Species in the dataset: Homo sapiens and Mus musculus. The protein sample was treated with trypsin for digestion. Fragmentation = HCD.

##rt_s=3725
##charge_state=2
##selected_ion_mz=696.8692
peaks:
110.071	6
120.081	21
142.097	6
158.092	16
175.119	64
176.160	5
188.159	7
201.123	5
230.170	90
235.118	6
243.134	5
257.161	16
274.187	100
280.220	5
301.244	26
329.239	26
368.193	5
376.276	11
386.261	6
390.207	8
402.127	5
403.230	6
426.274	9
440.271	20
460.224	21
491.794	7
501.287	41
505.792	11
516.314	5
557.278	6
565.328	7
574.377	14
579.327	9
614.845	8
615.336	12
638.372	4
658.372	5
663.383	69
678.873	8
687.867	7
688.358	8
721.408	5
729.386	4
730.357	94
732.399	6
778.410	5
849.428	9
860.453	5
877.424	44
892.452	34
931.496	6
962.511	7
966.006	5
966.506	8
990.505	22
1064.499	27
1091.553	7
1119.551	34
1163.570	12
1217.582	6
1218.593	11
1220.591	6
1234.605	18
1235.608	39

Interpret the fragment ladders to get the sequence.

The precursor is at m/z 696.8692, its charge is 2+, and its neutral mass is 1391.724 Da.

Start at 19.018 (water plus a proton) and follow the y series from the C-terminus:
y1 175.119: +156.101 = R
y2 274.187: +99.068 = V
y3 403.230: +129.043 = E
y4 516.314: +113.084 = L/I
y5 663.383: +147.069 = F
y6 778.410: +115.027 = D
y7 892.452: +114.042 = N
y9 1064.499: +172.047 = possibly D + G
From the final y ion to the whole peptide (MH+): 328.23 = V with the terminal +229.16

Here is the b series, read from the N-terminus and starting from a proton (1.007):
b1 329.239: +328.232 = V with the terminal +229.16
b2 386.261: +57.022 = G
b3 501.287: +115.026 = D
b4 615.336: +114.049 = N
b5 730.357: +115.021 = D
b6 877.424: +147.067 = F
b7 990.505: +113.081 = L/I
b8 1119.551: +129.046 = E
Last b ion to whole peptide (MH+, less water): 255.17 = possibly R + V

This spectrum was matched to [+229.1629]-VGDNDFLEVR, which has a computed mass of 1391.725 Da. Telling L from I takes more than these masses.

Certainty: confident, 99%
What each peak is: 120.081 = immonium F; 158.092 = y(1)-NH3; 175.119 = y(1); 230.170 = intact tag; 243.134 = int LE; 257.161 = y(2)-NH3; 274.187 = y(2); 301.244 = a(1); 329.239 = b(1); 386.261 = b(2); 402.127 = int GDND; 403.230 = y(3); 501.287 = b(3); 516.314 = y(4); 615.336 = b(4); 663.383 = y(5); 687.867 = parent-H2O²⁺; 688.358 = parent-NH3²⁺; 730.357 = b(5); 778.410 = y(6); 849.428 = a(6); 877.424 = b(6); 892.452 = y(7); 962.511 = a(7); 990.505 = b(7); 1064.499 = y(9); 1091.553 = a(8); 1119.551 = b(8)